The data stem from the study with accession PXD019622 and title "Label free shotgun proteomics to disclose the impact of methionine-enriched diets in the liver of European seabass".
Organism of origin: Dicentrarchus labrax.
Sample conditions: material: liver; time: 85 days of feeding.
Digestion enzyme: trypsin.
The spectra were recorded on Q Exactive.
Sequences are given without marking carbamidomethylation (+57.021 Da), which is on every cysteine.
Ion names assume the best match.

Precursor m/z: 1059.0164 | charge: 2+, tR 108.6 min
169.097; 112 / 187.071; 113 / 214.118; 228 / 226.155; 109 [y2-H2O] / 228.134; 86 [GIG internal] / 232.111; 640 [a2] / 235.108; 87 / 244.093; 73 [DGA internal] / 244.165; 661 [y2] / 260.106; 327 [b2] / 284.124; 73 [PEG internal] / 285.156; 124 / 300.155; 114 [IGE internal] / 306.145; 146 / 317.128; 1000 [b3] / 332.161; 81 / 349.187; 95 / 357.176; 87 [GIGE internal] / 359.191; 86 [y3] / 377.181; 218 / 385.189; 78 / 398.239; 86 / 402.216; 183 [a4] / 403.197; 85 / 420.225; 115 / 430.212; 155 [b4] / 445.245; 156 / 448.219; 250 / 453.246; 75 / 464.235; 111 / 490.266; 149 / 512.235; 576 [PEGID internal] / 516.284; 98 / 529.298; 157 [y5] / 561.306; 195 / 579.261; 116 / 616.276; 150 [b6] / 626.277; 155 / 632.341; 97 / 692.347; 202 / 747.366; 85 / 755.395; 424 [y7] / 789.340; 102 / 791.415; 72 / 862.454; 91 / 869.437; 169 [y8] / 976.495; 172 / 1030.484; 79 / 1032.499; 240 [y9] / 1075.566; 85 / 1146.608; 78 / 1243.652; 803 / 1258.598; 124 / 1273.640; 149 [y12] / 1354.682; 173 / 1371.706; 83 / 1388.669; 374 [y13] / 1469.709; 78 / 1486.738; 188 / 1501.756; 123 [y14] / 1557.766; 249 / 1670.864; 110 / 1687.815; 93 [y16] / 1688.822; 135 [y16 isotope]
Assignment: CVGIGEIDGAIYNPEGIDPK
ID confidence: 99%
Molecular formula: C92H145N23O32S
Precursor error: +1.7 ppm
Intensity explained: 52%
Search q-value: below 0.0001
Residues whose order the peaks leave open: C1-V2, G5-E6, G9-I11, P14-E15, G16-I17, P19-K20